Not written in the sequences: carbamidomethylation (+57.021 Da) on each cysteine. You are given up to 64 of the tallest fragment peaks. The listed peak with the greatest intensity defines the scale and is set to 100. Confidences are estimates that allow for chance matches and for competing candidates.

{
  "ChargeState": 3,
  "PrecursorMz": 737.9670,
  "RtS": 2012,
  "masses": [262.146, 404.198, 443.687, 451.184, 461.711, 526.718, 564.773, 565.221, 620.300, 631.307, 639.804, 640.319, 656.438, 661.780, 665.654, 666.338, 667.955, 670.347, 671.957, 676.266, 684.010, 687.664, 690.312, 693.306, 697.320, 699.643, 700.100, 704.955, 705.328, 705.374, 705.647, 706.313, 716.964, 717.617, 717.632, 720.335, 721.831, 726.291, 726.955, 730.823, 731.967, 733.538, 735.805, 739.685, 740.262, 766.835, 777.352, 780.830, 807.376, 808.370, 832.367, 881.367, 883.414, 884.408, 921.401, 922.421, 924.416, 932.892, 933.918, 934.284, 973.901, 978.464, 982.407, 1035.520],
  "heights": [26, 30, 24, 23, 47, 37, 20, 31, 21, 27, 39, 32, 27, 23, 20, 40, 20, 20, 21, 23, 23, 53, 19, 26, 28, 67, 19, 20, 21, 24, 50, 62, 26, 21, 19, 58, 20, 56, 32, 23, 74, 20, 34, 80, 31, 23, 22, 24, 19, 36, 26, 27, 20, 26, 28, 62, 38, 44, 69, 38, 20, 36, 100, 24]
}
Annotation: 720.335 is y(6), 807.376 is y(7), 404.198 is y(7)++, 921.401 is y(8), 639.804 is y(11)++, 697.320 is y(12)++, 780.830 is y(13)++, 881.367 is y(15)++, 982.407 is y(17)++, 451.184 is b(4), 565.221 is b(5), 934.284 is b(8), 631.307 is y(11)-NH3++, 832.367 is y(15)-H3PO4++, 973.901 is y(17)-NH3++, 731.967 is precursor-H2O+++
Top candidate: TM(+15.99)TTNSS(+79.97)DPFLNSGTYHSR
Confidence in the match: 70%
Other candidates: TM(+15.99)TTNS(+79.97)SDPFLNSGTYHSR (prob. 25%)
Same sequence; the site is what is uncertain.
Protein: Transcriptional coactivator YAP1 (YAP1, P46937) | Protein positions: 376-394 | Organism: Homo sapiens | Neutral mass: 2210.879 Da

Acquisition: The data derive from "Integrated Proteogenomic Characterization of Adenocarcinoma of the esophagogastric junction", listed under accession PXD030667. Sample organism: Homo sapiens. Digestion was done with trypsin. For these measurements the instrument was autoflex.